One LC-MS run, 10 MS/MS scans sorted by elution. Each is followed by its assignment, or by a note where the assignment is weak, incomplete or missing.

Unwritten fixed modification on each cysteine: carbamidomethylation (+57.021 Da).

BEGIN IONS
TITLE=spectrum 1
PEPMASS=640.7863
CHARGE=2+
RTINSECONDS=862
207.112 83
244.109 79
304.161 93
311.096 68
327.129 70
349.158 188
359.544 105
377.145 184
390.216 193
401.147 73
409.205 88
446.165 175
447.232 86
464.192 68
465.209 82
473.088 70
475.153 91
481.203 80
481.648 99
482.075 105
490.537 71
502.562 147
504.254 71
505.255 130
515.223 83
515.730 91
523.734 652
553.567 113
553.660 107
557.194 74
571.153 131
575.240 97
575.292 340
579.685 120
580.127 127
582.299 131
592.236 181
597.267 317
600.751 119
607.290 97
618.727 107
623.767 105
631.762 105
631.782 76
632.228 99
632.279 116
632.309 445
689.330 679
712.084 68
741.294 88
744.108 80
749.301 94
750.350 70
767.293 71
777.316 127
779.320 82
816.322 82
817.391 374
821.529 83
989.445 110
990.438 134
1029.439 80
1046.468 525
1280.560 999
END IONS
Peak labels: 1280.56: precursor, 689.33: y9, 523.73: y13²⁺, 1046.47: y13, 632.31: y8, 817.39: y10, 575.29: y7, 597.27: y14²⁺, 390.22: y4, 377.15: int FGGN(+0.98), 592.24: b6, 446.17: b5-H2O, 777.32: b9, 632.28: precursor-NH3²⁺, 989.45: y12, 632.23: b7-NH3, 409.21: y10²⁺, 447.23: y5, 207.11: a2, 515.22: y13-NH3²⁺, 816.32: b10-H2O, 1029.44: y13-NH3, 631.78: precursor-H2O²⁺, 504.25: y6
Peptide call: SFGGN(+0.98)QGGAGGGASR - firm, 98%
Molecular formula: C50H77N19O21
Calculated mass: 1279.5541 Da
Cleavages seen: 10 of 14
Source protein: TonB-dependent receptor (CCNA_00028, A0A0H3C5S7)
Taxon: Caulobacter vibrioides

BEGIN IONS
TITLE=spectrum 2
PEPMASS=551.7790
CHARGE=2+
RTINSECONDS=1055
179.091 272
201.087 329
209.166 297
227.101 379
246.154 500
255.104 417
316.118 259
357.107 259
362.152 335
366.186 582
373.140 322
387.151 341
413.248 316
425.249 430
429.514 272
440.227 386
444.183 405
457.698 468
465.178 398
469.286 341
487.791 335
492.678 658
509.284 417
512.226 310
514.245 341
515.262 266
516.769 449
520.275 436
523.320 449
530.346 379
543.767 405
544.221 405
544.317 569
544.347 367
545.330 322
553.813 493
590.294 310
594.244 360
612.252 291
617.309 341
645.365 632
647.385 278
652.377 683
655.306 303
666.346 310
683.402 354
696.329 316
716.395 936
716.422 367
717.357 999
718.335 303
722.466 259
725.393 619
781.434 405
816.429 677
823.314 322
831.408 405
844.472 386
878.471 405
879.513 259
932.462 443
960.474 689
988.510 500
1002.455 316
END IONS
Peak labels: 716.40: y8, 960.47: y10, 645.37: y7, 544.32: y6, 246.15: y2, 387.15: b4, 413.25: y4-NH3
Peptide call: AAN(+0.98)EATGGALAR - fair, 80% or another sequence or form - speculative, 20%

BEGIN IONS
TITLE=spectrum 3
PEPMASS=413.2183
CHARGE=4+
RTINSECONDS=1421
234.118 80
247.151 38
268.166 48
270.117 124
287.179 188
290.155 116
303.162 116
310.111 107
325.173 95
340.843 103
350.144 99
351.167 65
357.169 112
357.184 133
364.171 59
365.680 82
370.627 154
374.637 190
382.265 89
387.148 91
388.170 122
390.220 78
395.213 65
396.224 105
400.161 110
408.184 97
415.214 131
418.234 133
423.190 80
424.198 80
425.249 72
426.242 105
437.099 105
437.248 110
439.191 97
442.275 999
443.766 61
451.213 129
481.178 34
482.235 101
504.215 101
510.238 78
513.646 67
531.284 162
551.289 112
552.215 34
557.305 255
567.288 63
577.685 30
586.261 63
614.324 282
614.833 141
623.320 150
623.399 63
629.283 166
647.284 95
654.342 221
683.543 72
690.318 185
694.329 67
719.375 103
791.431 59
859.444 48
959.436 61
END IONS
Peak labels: 442.28: y4, 614.32: y11²⁺, 557.31: y5, 623.32: b6, 303.16: b6-H2O²⁺, 437.25: int LSHV, 350.14: int HPD, 423.19: b4, 425.25: y4-NH3, 791.43: y7, 268.17: int PAV, 859.44: b8
Peptide call: LHGDLSHVHPDPAVR - tentative, 45% or another sequence or form - tentative, 55%

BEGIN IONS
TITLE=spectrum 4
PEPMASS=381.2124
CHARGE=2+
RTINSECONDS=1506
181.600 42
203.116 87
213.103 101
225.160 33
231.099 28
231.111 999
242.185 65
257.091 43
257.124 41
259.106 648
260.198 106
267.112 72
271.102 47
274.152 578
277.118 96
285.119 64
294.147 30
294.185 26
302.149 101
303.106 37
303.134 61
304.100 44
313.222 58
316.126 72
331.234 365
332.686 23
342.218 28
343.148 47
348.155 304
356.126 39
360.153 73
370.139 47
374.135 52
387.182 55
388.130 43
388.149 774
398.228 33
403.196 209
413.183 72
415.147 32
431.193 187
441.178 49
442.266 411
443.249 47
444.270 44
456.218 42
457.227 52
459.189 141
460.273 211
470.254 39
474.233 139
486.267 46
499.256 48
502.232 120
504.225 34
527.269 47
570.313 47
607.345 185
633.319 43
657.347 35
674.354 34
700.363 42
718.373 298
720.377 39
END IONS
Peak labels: 274.15: a3, 442.27: y4-H2O, 331.23: y3, 348.16: int FEA, 460.27: y4, 403.20: a4, 431.19: b4, 607.35: y5, 474.23: a5, 502.23: b5, 260.20: y2, 302.15: b3, 360.15: int T(-18.01)FE, 413.18: b4-H2O, 242.19: y2-H2O, 313.22: y3-H2O, 443.25: y4-NH3
Peptide call: AT(-18.01)FEALK - good, 90%
Molecular formula: C36H56N8O10
Calculated mass: 760.4119 Da
Cleavages seen: 4 of 6
Source protein: Small ribosomal subunit protein uS5 (rpsE, B8H4F1)
Taxon: Caulobacter vibrioides

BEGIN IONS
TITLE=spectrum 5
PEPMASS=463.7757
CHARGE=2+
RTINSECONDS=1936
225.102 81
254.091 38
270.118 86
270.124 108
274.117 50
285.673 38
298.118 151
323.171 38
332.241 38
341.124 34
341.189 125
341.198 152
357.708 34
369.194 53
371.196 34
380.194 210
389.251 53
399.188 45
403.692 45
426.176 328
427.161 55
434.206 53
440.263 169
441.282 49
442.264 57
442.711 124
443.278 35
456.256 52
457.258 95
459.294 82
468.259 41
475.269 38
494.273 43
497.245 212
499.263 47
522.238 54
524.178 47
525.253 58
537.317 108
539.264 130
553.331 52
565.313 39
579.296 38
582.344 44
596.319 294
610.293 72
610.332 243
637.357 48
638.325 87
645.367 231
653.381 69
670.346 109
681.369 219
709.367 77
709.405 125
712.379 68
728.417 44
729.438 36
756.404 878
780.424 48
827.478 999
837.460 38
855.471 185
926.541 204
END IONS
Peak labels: 827.48: y7, 596.32: b5, 645.37: y5, 926.54: precursor, 440.26: a4, 709.41: b6, 459.29: y4, 442.26: y4-NH3, 369.19: int VT(-18.01)W, 441.28: y4-H2O, 499.26: int WQLA, 728.42: y6, 468.26: b4, 579.30: b5-NH3
Peptide call: VVT(-18.01)WQLAK - good, 90%
Molecular formula: C45H71N11O10
Calculated mass: 925.5385 Da
Cleavages seen: 6 of 7
Source protein: Large ribosomal subunit protein uL4 (rplD, B8H4D5)
Taxon: Caulobacter vibrioides

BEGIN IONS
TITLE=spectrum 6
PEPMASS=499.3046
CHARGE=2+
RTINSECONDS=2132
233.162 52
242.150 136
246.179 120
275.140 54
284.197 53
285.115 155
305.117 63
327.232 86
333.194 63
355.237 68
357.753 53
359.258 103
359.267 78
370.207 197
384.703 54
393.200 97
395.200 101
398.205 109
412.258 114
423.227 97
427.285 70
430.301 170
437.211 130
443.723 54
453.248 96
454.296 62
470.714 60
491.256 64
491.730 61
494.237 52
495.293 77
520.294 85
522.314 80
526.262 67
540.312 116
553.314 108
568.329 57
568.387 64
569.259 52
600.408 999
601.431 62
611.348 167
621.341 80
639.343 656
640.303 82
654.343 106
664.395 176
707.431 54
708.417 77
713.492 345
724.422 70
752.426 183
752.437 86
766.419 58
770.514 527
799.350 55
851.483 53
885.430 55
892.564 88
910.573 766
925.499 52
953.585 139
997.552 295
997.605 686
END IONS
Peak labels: 600.41: y6, 910.57: y10, 997.61: precursor, 639.34: b8, 770.51: y8, 713.49: y7, 370.21: a5, 752.43: b9, 430.30: y4, 611.35: a8, 285.12: b4, 242.15: int GLA, 437.21: b6-H2O, 246.18: y2, 398.21: b5, 892.56: y10-H2O, 621.34: b8-H2O, 359.27: y3, 427.29: y9²⁺, 355.24: int LGLA, 284.20: int LGL, 851.48: b10
Peptide call: SGT(-18.01)GLGLAIVK - good, 85% or another sequence or form - speculative, 15%
Molecular formula: C45H80N12O13
Calculated mass: 996.5968 Da
Cleavages seen: 9 of 10
Source protein: histidine kinase (phoR, A0A0H3C6G0)
Taxon: Caulobacter vibrioides

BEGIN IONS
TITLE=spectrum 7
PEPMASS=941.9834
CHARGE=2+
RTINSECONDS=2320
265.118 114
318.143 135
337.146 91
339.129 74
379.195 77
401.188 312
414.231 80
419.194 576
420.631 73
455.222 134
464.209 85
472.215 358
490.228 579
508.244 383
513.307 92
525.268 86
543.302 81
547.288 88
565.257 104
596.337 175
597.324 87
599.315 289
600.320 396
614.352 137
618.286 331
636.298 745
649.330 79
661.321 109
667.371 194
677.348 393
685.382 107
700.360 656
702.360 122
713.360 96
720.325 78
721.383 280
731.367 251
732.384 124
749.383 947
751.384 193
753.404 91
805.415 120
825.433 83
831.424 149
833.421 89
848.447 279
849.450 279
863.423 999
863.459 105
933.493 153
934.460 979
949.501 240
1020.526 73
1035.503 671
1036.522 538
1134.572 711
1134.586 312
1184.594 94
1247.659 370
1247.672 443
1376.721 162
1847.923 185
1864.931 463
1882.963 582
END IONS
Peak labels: 863.42: y8, 934.46: y9, 749.38: b7, 636.30: b6, 1035.50: y10, 700.36: y7, 490.23: b5-H2O, 419.19: b4-H2O, 508.24: b5, 1247.66: y12, 618.29: b6-H2O, 1134.59: y11, 599.32: y6, 721.38: a7, 848.45: b8, 849.45: b8 iso1, 731.37: b7-H2O, 949.50: b9, 831.42: b8-NH3, 318.14: b3-H2O, 265.12: int YT, 414.23: y4, 1020.53: b10
Peptide call: AYTTAQLVTAYTNAN(-17.03)LGK - tentative, 45% or AYTTAQLVTAYTN(-17.03)ANLGK - speculative, 25% or another sequence or form - speculative, 30%
The site of the modification is ambiguous.

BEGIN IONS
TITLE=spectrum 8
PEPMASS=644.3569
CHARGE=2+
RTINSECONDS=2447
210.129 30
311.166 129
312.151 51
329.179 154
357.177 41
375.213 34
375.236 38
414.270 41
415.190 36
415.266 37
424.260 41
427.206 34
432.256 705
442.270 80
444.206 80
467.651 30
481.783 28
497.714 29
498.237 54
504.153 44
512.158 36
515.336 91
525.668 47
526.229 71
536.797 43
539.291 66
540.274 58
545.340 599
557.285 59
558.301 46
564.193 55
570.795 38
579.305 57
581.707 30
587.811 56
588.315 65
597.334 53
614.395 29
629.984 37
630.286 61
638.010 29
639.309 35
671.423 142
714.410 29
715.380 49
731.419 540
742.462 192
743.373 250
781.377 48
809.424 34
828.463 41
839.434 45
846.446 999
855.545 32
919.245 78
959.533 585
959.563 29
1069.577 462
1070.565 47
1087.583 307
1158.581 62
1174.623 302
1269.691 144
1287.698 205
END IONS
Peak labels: 846.45: y7, 432.26: y4, 545.34: y5, 959.53: y8, 731.42: y6, 1069.58: y9-H2O, 1087.58: y9, 1174.62: y10, 743.37: b6, 1287.70: precursor, 329.18: b3, 311.17: b3-H2O, 442.27: b4, 444.21: int SQLD, 539.29: b5-H2O, 588.32: y10²⁺ iso1, 557.29: b5, 540.27: b5-NH3, 579.31: y10-NH3²⁺, 587.81: y10²⁺, 312.15: b3-NH3, 715.38: a6, 1070.57: y9-NH3, 839.43: b7-NH3, 357.18: int QLD, 414.27: a4, 424.26: b4-H2O, 375.24: y3
Peptide call: ISQLDWIGSIR - firm, 99%
Molecular formula: C58H94N16O17
Calculated mass: 1286.6983 Da
Cleavages seen: 8 of 10
Source protein: Stomatin/prohibitin-related protein (CCNA_02619, A0A0H3CA87)
Taxon: Caulobacter vibrioides

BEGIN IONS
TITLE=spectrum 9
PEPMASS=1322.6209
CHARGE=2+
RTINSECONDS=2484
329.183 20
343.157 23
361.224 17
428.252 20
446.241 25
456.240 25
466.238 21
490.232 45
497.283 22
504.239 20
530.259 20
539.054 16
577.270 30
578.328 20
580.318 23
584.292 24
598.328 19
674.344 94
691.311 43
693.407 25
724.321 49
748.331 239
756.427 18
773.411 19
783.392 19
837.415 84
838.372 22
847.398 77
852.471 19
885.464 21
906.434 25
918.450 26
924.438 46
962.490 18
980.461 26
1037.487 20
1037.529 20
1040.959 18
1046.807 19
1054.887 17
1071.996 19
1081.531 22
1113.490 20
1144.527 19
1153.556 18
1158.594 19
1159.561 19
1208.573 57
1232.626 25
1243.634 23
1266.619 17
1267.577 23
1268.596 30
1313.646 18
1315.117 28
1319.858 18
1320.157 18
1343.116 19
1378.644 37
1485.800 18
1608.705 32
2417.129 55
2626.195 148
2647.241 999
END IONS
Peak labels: 748.33: y8, 674.34: b7, 837.42: b8, 847.40: y9, 1208.57: y24²⁺, 924.44: b9, 490.23: y4, 691.31: y7, 577.27: y5, 918.45: y10, 456.24: b5, 906.43: b9-H2O, 1267.58: b12, 428.25: a5, 1037.53: b10, 1144.53: y22²⁺
Peptide call: LN(+0.98)GAVFAYSIDDPQFSAVGGGSNSNR - good, 90%
Molecular formula: C114H170N32O41
Calculated mass: 2643.2201 Da
Cleavages seen: 14 of 25
Source protein: TonB-dependent receptor (CCNA_02048, A0A0H3C9P0)
Taxon: Caulobacter vibrioides

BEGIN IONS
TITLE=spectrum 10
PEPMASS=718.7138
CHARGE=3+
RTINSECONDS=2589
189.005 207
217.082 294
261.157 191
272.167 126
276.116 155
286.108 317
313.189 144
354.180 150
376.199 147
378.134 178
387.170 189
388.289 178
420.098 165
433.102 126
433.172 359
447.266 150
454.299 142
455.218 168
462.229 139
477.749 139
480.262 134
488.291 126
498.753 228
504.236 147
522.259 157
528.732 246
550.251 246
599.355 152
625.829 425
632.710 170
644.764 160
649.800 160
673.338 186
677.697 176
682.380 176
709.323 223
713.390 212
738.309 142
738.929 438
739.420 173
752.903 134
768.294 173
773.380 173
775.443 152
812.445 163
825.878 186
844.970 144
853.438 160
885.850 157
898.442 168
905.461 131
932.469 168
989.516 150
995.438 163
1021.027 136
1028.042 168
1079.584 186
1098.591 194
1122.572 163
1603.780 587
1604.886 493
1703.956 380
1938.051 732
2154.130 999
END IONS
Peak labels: 2154.13: precursor, 1938.05: y16, 1604.89: y13, 738.93: y12²⁺, 625.83: y10²⁺, 1703.96: y14, 433.17: b4-H2O, 286.11: b3-H2O, 217.08: b2, 550.25: b5, 388.29: y3, 682.38: y11²⁺, 773.38: b7-H2O, 1122.57: y9, 522.26: a5, 276.12: a3, 989.52: y8-H2O, 454.30: int VQIL
Peptide call: TDSFVQILKDN(+0.98)DLFELKK - tentative, 45% or another sequence or form - tentative, 55%

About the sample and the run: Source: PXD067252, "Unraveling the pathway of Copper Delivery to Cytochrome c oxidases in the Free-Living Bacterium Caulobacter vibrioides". Taxon: Caulobacter vibrioides NA1000. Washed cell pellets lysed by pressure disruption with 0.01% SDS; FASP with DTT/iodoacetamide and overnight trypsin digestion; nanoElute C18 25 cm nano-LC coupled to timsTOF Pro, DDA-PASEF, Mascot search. Experimental condition: strain: NA1000; material: whole cells. Proteins were cut into peptides with trypsin. Which instrument? timsTOF Pro.